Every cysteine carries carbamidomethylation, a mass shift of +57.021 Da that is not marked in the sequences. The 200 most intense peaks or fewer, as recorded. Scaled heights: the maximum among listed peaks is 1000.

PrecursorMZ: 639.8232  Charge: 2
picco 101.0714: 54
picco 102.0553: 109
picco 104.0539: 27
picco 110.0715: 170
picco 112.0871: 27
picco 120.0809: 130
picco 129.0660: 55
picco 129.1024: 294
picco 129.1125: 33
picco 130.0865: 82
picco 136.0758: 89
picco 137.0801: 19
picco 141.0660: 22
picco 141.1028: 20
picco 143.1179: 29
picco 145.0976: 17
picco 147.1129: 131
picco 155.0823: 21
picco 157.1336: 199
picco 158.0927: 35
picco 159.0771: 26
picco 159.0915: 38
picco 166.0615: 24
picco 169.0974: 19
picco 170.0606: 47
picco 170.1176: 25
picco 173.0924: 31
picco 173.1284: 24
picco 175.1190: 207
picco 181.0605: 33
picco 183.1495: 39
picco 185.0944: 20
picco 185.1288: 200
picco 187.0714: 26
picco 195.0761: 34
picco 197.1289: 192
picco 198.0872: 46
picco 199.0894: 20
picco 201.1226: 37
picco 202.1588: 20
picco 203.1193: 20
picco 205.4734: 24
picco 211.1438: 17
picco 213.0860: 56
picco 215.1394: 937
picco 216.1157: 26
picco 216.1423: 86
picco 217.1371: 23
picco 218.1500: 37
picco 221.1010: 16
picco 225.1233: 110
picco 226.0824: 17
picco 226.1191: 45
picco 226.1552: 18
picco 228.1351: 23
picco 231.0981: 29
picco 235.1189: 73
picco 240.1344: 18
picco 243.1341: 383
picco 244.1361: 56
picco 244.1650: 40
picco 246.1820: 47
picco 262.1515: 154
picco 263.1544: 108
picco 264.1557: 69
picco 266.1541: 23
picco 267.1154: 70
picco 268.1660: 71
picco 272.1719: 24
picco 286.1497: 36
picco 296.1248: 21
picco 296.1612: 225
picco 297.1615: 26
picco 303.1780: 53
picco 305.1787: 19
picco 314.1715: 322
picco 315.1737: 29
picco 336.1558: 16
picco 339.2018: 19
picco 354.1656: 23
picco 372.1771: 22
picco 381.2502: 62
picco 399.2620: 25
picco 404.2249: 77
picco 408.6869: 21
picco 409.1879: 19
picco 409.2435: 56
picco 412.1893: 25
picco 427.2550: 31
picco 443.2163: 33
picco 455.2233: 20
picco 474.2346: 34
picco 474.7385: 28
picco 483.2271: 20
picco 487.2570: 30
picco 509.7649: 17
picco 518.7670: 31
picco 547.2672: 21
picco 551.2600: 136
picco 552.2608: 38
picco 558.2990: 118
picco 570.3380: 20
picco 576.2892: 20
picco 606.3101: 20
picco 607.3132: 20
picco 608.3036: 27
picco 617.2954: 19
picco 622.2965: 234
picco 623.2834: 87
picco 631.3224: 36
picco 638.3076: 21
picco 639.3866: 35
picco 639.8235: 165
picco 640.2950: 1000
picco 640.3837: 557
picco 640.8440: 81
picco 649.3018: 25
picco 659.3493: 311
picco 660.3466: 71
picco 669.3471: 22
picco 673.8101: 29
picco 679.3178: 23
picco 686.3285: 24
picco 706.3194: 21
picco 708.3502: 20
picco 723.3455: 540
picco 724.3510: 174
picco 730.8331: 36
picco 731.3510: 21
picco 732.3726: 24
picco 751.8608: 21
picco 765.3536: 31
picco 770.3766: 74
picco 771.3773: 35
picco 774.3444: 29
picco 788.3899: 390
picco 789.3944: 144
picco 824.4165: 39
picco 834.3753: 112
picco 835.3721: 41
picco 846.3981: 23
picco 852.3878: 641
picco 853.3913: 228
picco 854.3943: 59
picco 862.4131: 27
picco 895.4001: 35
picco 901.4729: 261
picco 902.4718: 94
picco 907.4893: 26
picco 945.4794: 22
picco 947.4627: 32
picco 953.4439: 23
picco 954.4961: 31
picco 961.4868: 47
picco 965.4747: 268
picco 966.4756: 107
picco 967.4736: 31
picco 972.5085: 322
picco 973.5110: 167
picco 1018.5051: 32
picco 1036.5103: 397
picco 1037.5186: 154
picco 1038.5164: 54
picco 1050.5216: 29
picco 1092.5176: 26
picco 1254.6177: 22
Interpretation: EIALETAM(ox)TQR (prob. 99%)
Mods: oxidation on M8
Formula: C52H91N15O20S
Theoretical neutral mass: 1277.6286 Da
Mass error: +2.6 ppm
Explained intensity: 61%
Bonds covered: 9 of 10
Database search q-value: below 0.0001
From protein: Tyrosine-protein phosphatase non-receptor type 13 (PTPN13, Q12923)
Organism: Homo sapiens
Measured neutral mass: 1277.632 Da
Stretches of unproven order: E1-I2
Ion assignments:
Imm-Q 101.0714
a1 102.0553
Imm-M 104.0539
Imm-R-NH3 112.0871
Imm-R 129.1125
internal-TA-CO 145.0976
internal-TA-H2O 155.0823
internal-IA-CO 157.1336
y1-NH3 158.0927
internal-TA 173.0924
y1 175.1190
internal-IA 185.1288
internal-ET-H2O 213.0860
a2 215.1394
a2 isotope 216.1423
b2-H2O 225.1233
internal-ET 231.0981
b2 243.1341
b2 isotope 244.1361
y2-NH3 286.1497
b3-H2O 296.1612
b3-H2O isotope 297.1615
y2 303.1780
b3 314.1715
b3 isotope 315.1737
a4 399.2620
y3 404.2249
b4-H2O 409.2435
b4 427.2550
y8-H2O++ 474.2346
y8-H2O++ isotope 474.7385
y4 551.2600
y4 isotope 552.2608
y5-CH4SO 558.2990
y5 622.2965
precursor++ 639.8235
y6-CH4SO 659.3493
y6-CH4SO isotope 660.3466
y6-NH3 706.3194
y6 723.3455
y6 isotope 724.3510
y7-CH4SO 788.3899
y7-CH4SO isotope 789.3944
y7-H2O 834.3753
y7-H2O isotope 835.3721
y7 852.3878
y7 isotope 853.3913
y7 2nd isotope 854.3943
y8-CH4SO 901.4729
y8-CH4SO isotope 902.4718
y8-H2O 947.4627
y8 965.4747
y8 isotope 966.4756
y8 2nd isotope 967.4736
y9-CH4SO 972.5085
y9-CH4SO isotope 973.5110
y9-H2O 1018.5051
y9 1036.5103
y9 isotope 1037.5186
y9 2nd isotope 1038.5164

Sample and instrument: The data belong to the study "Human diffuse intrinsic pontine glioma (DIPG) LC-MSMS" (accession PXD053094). Species sampled: Homo sapiens. The study examines how H3.3K27M oncohistones drive CREB5/ID1 expression to sustain stem-like states in diffuse intrinsic pontine glioma cells, and how CREB5 cooperates with BRG1. Flag-tag immunoprecipitation coupled with mass spectrometry was used to identify interaction partners of a Flag-tagged bait, compared with an empty-vector control. Whole-cell lysates of DIPG cells immunoprecipitated with anti-Flag affinity gel, eluates run on SDS-PAGE, Coomassie-stained bands excised, in-gel digested and analysed by LC-MS/MS on a Q Exactive HF; database search against human UniProt at 1% FDR. The sample: material: anti-Flag immunoprecipitate from whole-cell lysate; extract: Flag affinity pull-down, SDS-PAGE gel bands. Enzyme used for proteolysis: trypsin. Mass spectrometer: Q Exactive HF. Fragmentation method: HCD.